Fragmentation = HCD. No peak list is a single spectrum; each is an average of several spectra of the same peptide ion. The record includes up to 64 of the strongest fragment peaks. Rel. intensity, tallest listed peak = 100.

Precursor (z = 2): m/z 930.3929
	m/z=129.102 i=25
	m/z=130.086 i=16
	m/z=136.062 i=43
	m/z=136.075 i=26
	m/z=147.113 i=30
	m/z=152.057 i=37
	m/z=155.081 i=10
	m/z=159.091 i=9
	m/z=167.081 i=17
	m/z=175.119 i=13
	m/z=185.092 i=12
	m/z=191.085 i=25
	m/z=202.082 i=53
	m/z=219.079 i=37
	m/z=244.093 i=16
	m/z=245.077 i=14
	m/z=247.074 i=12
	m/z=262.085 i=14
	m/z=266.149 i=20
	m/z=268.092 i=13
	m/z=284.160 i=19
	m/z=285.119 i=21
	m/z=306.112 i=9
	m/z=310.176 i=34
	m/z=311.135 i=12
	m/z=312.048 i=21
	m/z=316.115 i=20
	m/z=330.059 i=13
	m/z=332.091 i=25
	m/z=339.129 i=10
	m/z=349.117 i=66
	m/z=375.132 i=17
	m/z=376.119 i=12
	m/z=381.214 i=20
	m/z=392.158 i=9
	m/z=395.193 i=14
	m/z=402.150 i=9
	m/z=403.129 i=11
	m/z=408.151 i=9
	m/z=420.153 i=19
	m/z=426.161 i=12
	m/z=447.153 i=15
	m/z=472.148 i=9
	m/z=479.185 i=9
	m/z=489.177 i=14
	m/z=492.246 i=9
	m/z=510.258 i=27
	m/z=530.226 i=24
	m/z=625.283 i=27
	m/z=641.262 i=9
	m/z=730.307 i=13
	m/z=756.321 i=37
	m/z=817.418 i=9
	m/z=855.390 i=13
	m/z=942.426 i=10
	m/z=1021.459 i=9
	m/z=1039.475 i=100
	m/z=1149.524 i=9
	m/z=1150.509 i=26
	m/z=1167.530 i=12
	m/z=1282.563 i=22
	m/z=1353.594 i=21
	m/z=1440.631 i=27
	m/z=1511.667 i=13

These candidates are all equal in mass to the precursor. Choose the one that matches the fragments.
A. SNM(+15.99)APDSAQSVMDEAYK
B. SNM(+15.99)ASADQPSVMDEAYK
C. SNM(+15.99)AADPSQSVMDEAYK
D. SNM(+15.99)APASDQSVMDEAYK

Result: B, SNM(+15.99)ASADQPSVMDEAYK. Count the b and y ions that match: 13 for A, 17 for B, 13 for C and 13 for D.

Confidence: 99%
Fragment assignments:
  1039.48 y9
  349.12 b3
  202.08 b2
  219.08 int. M(+15.99)A
  756.32 y6
  310.18 y2
  147.11 y1
  510.26 y4
  1440.63 y13
  625.28 y5
  1150.51 y10-NH3
  136.08 imm Y
  129.10 y1-H2O
  191.09 int. M(+15.99)A-CO
  332.09 b3-NH3
  530.23 int. PSVMD
  1282.56 y11
  1353.59 y12
  285.12 b3-CH4SO
  381.21 y3
  266.15 int. PSV-H2O
  316.12 int. DEA
  284.16 int. PSV
  420.15 b4
  167.08 int. PS-H2O
  244.09 int. DQ
  130.09 y1-NH3
  447.15 int. MDEA
  489.18 b5-H2O
  262.09 int. NM(+15.99)
  245.08 int. DE
  1511.67 y14
  855.39 y7
  185.09 int. PS
  1167.53 y10
  247.07 int. MD
  376.12 int. MDE
  403.13 b4-NH3
  942.43 y8
  492.25 y4-H2O
  392.16 a4
  1021.46 y9-H2O
  1149.52 y10-H2O
  306.11 int. M(+15.99)AS